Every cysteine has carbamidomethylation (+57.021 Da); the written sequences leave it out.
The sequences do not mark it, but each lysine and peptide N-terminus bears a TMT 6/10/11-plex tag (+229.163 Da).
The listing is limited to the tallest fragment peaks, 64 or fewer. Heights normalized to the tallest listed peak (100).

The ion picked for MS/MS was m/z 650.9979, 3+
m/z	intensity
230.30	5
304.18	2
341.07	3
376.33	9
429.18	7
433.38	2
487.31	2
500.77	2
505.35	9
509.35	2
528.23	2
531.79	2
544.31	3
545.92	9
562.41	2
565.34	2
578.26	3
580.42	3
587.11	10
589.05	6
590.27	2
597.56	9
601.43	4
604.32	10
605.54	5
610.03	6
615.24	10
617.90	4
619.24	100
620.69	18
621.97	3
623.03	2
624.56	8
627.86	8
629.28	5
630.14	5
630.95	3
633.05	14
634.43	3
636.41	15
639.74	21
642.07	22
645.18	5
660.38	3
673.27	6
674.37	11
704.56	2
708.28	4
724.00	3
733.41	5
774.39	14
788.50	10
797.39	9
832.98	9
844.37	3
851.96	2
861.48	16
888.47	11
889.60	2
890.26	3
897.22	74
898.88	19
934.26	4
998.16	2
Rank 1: GPCETCRQEVEK
P(correct): 99%
PTMs: only the fixed ones
Chemical formula: C74[13C]8H137N21[15N]2O27S2
Precursor error: +0.7 ppm
Intensity explained: 25%
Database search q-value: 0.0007
From protein: NF-X1-type zinc finger protein NFXL1 (NFXL1, Q6ZNB6)
Residues: 436-447
Precursor neutral mass: 1949.972 Da
Assigned peaks: y8^2 at 639.74, y5 at 861.48, b5 at 774.39, b9^2 at 674.37, b11^2 at 788.50, y3 at 604.32, y2 at 505.35, b7^2 at 545.92, y1 at 376.33, y11^2 at 832.98, b4 at 673.27, b8^2 at 610.03, y4 at 733.41, b10^2 at 724.00, b3 at 544.31, y9^2 at 704.56

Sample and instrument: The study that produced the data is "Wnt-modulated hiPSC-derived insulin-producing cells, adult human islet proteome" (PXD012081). Sample origin: Homo sapiens. Digestion protease: trypsin. Fragmentation by CID; spectra measured on Orbitrap Fusion. MS2 resolution: low (0.5 m/z tolerance).